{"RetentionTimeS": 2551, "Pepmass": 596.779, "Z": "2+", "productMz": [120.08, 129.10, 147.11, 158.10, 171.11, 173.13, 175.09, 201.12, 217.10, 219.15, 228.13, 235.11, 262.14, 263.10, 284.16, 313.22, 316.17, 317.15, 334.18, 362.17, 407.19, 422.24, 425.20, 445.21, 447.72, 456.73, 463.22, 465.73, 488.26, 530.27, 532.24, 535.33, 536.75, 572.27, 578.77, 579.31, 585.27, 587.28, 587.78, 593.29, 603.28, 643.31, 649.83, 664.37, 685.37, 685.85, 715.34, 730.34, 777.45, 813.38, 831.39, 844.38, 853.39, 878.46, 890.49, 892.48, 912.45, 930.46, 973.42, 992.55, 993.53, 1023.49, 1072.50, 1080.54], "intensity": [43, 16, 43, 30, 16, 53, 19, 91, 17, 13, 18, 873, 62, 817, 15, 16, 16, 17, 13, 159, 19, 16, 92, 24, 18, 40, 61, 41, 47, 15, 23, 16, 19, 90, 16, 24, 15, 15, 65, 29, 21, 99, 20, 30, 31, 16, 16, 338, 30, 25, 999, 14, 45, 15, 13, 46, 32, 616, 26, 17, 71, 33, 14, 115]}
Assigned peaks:
831.39	y7
235.11	a2
263.10	b2
930.46	y8
730.34	y6
362.17	b3
643.31	y5
425.20	y3
201.12	internal-VT
572.27	y4
587.78	precursor-H2O++
262.14	y2
463.22	b4
173.13	internal-VT-CO
120.08	imm. F
147.11	y1
465.73	y8++
456.73	y8-H2O++
912.45	y8-H2O
813.38	y7-H2O
445.21	b4-H2O
532.24	b5-H2O
603.28	b6-H2O
407.19	y3-H2O
129.10	y1-H2O
334.18	a3
Proposed sequence: DFVTSAFYDK - 99%
Modified residues: none
Molecular formula: C56H77N11O18
Theoretical neutral mass: 1191.5448 Da
Matched intensity: 83%
Bond coverage: 8 of 9

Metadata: Sample conditions: run type: standard. Peptides were fragmented with HCD. Sample: chemically synthesised peptides.